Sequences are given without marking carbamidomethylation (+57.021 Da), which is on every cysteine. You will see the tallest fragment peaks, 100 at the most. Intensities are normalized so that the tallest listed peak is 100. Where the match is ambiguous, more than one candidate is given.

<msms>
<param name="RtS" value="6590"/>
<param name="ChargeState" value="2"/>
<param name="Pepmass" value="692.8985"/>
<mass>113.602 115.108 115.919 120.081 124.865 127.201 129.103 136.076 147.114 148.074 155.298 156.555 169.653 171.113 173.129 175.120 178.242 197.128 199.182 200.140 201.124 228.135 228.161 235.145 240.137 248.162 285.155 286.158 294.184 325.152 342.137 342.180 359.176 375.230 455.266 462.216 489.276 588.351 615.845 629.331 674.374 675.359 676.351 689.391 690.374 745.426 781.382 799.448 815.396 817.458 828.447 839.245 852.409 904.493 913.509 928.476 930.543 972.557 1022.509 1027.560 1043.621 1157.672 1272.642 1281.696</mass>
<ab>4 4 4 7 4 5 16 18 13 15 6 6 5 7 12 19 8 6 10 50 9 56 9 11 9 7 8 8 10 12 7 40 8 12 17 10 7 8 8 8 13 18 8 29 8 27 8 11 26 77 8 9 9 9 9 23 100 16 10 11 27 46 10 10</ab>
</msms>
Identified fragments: y1 +R = 175.120, y5 = 588.351, y6 +T = 689.391, y7 +Q = 817.458, y8 +I = 930.543, y9 +I = 1043.621, y10 +N = 1157.672, b2 +NL = 228.135, b3 +N = 342.180, b4 +I = 455.266, y7-18 = 799.448, y8-17 = 913.509, b3-17 = 325.152, a2 = 200.140
Proposed peptide: NLNIIQTSNIVR (99%)
PTMs: none | Formula: C59H105N19O19 | Precursor mass error: -0.7 ppm | Matched intensity: 50% | Backbone bonds with an ion: 7 of 11 | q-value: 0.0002 | Protein: Yeast SEC homolog (sec-24.2, Q23368) | Species: Caenorhabditis elegans

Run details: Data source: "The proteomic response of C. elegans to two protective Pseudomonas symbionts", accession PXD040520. Sample: Caenorhabditis elegans. About 1,500 worms per replicate were lysed with SDS/guanidinium buffer, sonicated with glass beads, reduced, alkylated and digested by SP3. Label-free DDA HCD nanoLC-MS/MS used a 2 h gradient on a 50 cm C18 column with an Orbitrap Fusion Lumos. Sample details: material: whole body; genotype: wild type; treatment: Pseudomonas lurida MYb11; time: 12 h post L4 (young adult); medium: peptone-free medium plates. The sample was digested using trypsin. The spectra come from Orbitrap Fusion Lumos, and fragmentation was by HCD.